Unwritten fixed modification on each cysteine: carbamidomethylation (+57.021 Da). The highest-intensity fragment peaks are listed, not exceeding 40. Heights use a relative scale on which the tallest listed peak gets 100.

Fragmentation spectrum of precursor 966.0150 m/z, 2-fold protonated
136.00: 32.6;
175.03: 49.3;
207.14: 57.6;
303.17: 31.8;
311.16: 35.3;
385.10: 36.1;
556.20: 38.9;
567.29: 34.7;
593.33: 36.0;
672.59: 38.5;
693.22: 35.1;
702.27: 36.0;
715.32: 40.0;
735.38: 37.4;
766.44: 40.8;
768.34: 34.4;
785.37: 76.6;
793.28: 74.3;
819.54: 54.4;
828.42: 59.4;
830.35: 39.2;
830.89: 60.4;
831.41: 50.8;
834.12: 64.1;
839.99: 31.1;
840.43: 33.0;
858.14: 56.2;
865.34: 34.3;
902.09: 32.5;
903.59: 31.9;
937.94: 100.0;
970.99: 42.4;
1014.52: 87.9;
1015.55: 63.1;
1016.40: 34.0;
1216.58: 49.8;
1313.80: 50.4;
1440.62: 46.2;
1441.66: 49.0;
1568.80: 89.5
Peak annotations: 136.00 immonium Y, 207.14 a2, 303.17 y2, 593.33 y11 2+, 715.32 y6, 785.37 y15 2+, 828.42 y7, 1014.52 y9, 1015.55 y9 isotope, 1216.58 b12, 1313.80 y12, 1568.80 y15
Plausible peptides: {"AYQPSAEAVSVISPIDRK": "90%"}
Modifications: none
Precursor mass error: -0.3 ppm
Bonds covered: 7 of 17
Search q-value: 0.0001
From protein: 1,4-alpha-glucan branching enzyme GlgB (glgB, Q114I1)
Measured neutral mass: 1930.015 Da

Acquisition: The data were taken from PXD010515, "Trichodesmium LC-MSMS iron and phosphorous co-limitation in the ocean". Taxon: Trichodesmium erythraeum IMS101. Proteins extracted, embedded in polyacrylamide tube gel, reduced, alkylated, trypsin digested, peptides extracted; label-free LC-MS/MS on Orbitrap Fusion. enzyme=trypsin. The spectra were recorded on Orbitrap Fusion. Expect fragment mass errors of up to 0.5 m/z.